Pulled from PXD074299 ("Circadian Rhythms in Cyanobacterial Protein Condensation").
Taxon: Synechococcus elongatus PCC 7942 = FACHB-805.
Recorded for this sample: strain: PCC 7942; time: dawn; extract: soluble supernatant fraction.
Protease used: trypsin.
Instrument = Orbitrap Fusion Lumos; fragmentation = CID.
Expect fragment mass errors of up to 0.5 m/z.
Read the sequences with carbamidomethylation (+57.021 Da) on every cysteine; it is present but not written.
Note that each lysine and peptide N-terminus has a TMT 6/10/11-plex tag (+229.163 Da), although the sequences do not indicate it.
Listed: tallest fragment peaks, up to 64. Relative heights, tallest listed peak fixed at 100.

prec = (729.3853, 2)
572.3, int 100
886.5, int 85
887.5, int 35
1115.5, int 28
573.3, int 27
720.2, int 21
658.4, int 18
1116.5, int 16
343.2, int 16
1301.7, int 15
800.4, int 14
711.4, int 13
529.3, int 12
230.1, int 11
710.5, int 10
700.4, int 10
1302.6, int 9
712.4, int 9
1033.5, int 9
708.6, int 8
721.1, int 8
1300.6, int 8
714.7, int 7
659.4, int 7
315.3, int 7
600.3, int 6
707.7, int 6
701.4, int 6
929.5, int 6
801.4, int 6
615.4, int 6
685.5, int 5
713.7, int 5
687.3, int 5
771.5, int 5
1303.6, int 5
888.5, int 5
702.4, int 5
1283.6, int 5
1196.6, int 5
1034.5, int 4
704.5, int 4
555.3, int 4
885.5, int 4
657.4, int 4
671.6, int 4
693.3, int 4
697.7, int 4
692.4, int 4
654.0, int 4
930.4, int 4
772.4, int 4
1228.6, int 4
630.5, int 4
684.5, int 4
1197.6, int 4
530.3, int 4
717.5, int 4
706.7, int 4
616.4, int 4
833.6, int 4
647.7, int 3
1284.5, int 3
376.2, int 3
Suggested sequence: IWELDFYSR 99%
PTMs: only the fixed ones
Elemental formula: C67[13C]4H101N14[15N]O18
Calculated monoisotopic mass: 1456.7554 Da
Matched intensity: 67%
Organism: Synechococcus elongatus
Identified fragments: y4 at 572.3, y5 at 687.3, y6 at 800.4, y7 at 929.5, y8 at 1115.5, b1 at 343.2, b2 at 529.3, b3 at 658.4, b4 at 771.5, b5 at 886.5, b6 at 1033.5, b7 at 1196.6, b8 at 1283.6, y4-NH3 at 555.3, a1 at 315.3, a3 at 630.5, parent-H2O^2 at 720.2, b2 13C at 530.3, y4 13C at 573.3, b3 13C at 659.4, y6 13C at 801.4, b5 13C at 887.5, y7 13C at 930.4, b6 13C at 1034.5, y8 13C at 1116.5, b7 13C at 1197.6, b8 13C at 1284.5